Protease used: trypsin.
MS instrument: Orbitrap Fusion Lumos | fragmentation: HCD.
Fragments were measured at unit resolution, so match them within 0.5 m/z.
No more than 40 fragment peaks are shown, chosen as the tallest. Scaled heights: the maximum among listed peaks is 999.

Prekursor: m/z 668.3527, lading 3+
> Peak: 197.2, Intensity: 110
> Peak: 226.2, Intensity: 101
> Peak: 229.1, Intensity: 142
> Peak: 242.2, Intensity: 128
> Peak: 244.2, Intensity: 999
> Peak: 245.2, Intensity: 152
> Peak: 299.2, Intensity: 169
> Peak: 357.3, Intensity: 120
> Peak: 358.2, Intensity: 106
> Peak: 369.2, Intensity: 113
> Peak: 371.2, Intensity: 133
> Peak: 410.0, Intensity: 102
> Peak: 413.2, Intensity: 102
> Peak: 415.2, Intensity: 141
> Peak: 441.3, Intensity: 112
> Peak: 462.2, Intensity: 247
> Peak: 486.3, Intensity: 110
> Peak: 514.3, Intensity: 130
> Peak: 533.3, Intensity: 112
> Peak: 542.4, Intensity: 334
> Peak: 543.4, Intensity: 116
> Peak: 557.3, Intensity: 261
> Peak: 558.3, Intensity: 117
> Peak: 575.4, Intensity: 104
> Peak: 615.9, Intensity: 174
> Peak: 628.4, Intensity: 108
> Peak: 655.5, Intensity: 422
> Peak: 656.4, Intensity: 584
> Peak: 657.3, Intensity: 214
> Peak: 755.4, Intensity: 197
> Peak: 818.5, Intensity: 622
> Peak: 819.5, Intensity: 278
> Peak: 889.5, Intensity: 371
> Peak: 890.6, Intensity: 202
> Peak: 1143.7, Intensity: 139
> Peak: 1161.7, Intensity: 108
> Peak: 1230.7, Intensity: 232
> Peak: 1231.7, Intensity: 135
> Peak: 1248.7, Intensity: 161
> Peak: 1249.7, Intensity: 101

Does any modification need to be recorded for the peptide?
Nope.

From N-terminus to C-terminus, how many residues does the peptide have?
A total of 21 residues.

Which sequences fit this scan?
AAVEEGVVSGGGTAYINAIPK
Chance of being right: 0.99

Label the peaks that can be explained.
244.2 → y2
357.3 → y3
542.4 → y5
655.5 → y6
818.5 → y7
410.0 → y7(2+)
889.5 → y8
1161.7 → y12
1248.7 → y13
242.2 → b3
371.2 → b4
557.3 → b6
656.4 → b7
755.4 → b8
226.2 → y2-H2O
1143.7 → y12-H2O
1230.7 → y13-H2O
615.9 → y13-H2O(2+)
441.3 → b10-H2O(2+)
628.4 → a7
543.4 → y5+i
558.3 → b6+i
657.3 → b7+i
819.5 → y7+i
890.6 → y8+i
1231.7 → y13-H2O+i
1249.7 → y13+i

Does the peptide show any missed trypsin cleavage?
None.